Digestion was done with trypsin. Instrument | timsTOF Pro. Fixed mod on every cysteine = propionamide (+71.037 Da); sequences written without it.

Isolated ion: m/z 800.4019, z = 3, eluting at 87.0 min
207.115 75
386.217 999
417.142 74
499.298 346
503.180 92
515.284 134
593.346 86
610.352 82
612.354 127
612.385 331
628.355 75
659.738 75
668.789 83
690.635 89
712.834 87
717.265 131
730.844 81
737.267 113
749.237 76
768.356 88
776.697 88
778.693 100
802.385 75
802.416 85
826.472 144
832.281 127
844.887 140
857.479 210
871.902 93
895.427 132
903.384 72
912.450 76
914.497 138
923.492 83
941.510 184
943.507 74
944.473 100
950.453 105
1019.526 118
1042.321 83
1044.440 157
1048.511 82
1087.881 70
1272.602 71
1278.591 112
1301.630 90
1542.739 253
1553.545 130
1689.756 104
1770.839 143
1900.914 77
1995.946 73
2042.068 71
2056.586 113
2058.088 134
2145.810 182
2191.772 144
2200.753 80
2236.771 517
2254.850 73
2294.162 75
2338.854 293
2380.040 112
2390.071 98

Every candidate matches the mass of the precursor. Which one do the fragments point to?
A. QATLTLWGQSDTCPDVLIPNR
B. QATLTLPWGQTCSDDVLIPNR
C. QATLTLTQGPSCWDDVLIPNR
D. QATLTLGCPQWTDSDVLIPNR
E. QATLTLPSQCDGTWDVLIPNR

C

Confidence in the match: secure, 99%
Marked peaks:
| m/z | ion |
|---|---|
| 386.22 | y3 |
| 417.14 | int. WDD |
| 499.30 | y4 |
| 515.28 | b5 |
| 610.35 | b6-H2O |
| 612.39 | y5 |
| 628.36 | b6 |
| 826.47 | y7 |
| 857.48 | b8 |
| 914.50 | b9 |
| 923.49 | y8-H2O |
| 941.51 | y8 |
| 1272.60 | b12 |
| 1301.63 | y10 |
| 1542.74 | y13 |
| 1900.91 | b17 |
| 1995.95 | b18-H2O |